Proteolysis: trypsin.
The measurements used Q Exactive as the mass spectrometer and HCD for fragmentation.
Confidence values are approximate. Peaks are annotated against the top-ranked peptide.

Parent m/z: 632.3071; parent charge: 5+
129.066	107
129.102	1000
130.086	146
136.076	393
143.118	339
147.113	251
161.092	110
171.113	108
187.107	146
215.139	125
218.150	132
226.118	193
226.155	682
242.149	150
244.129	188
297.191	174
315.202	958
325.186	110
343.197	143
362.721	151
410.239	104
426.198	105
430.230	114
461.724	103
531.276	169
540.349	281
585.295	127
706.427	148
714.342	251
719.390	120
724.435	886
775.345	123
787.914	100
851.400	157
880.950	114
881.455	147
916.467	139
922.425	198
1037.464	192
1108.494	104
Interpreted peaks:
mz,ion
129.102,y1-H2O
315.202,y3
724.435,y7
226.155,PK internal
136.076,Y immonium
143.118,GI-CO internal
540.349,y5
147.113,y1
244.129,DK internal
297.191,y3-H2O
362.721,y7++
242.149,b3
706.427,y7-H2O
881.455,y16++ 13C
130.086,y1-NH3
343.197,b4
916.467,y17++
218.150,y2
215.139,IT internal
719.390,y13++
880.950,y16++
430.230,b5
325.186,b4-H2O
171.113,GI internal
129.066,b2
410.239,PSPK internal
787.914,y14++
Interpretation: AGITSDKVEDM(ox)YADAHEAIREDPSPKPAK
Conf.: 0.90
Mods: oxidation on M11
Calculated monoisotopic mass: 3156.5034 Da
Matched intensity: 79%
Bond coverage: 13 of 28
Neutral mass: 3156.499 Da
Order taken from the database: A1-G2, D6-Y12, D14-A15, E17-D22, P23-S24, P25-K26